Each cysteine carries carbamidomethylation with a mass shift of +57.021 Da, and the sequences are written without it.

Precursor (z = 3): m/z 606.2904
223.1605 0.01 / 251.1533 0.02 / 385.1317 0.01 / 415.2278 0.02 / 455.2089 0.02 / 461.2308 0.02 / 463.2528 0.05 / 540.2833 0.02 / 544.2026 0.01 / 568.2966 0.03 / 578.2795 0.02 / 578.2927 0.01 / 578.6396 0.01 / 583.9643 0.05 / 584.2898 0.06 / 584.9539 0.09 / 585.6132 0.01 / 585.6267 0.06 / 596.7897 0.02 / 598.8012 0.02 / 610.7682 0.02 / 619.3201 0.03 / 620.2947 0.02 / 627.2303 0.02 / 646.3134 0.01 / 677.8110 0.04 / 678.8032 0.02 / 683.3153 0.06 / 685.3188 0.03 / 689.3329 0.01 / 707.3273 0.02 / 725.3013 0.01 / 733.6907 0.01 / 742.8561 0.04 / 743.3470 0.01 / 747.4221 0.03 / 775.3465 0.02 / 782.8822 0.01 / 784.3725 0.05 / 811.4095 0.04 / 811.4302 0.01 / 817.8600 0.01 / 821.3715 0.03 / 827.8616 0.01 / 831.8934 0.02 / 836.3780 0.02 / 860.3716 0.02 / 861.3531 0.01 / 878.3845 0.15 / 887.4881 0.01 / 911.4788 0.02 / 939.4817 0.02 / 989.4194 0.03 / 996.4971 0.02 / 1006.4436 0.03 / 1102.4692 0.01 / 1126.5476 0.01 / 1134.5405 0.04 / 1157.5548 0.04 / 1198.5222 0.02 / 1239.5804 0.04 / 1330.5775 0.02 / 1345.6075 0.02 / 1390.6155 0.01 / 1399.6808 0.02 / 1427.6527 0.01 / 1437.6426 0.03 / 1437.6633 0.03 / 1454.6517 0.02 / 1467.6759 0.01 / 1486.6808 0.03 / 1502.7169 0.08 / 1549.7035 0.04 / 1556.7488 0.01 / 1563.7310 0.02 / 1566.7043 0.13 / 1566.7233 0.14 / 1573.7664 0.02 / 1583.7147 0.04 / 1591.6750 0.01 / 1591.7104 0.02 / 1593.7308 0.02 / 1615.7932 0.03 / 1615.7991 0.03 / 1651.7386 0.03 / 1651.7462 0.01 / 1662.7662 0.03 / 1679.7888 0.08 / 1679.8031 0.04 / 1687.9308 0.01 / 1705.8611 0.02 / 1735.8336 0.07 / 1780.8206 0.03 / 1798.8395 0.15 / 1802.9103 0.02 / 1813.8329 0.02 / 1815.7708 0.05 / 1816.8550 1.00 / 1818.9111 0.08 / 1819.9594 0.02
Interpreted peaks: [(463.2528, "y4"), (578.2795, "y5"), (707.3273, "y6"), (821.3715, "y7"), (878.3845, "y8"), (1006.4436, "y9"), (1134.5405, "y10"), (1566.7043, "y14"), (1679.7888, "y15"), (251.1533, "b2"), (455.2089, "b4"), (568.2966, "b5"), (683.3153, "b6"), (811.4095, "b7"), (939.4817, "b8"), (996.4971, "b9"), (1239.5804, "b11"), (620.2947, "b11^2+"), (677.8110, "b12^2+"), (1583.7147, "b14"), (860.3716, "y8-H2O"), (861.3531, "y8-NH3"), (989.4194, "y9-NH3"), (1345.6075, "y12-NH3"), (1502.7169, "y14-CH4SO"), (1549.7035, "y14-NH3"), (775.3465, "y14-NH3^2+"), (1615.7991, "y15-CH4SO"), (1662.7662, "y15-NH3"), (831.8934, "y15-NH3^2+"), (619.3201, "b6-CH4SO"), (747.4221, "b7-CH4SO"), (461.2308, "b8-H2O^2+"), (1437.6426, "b13-H2O"), (911.4788, "a8"), (584.9539, "p-CH4SO^3+"), (1816.8550, "p")]
Candidates, best first:
- HLGM[+15.9949]IDKQGNEDTQSK, 99%
Modified residues: oxidation on M4
Molecular formula: C73H121N23O29S
Theoretical neutral mass: 1815.8421 Da
Explained intensity: 58%
Bonds covered: 12 of 15
Precursor neutral mass: 1815.849 Da

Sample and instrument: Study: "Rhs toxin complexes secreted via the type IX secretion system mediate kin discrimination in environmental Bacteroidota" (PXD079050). In terms of species, the sample is from Chryseobacterium nematophagum. The sample: material: culture supernatant (secreted proteins); time: overnight culture; extract: TCA precipitation. Protein digestion was performed with trypsin. The measurements were made on timsTOF HT.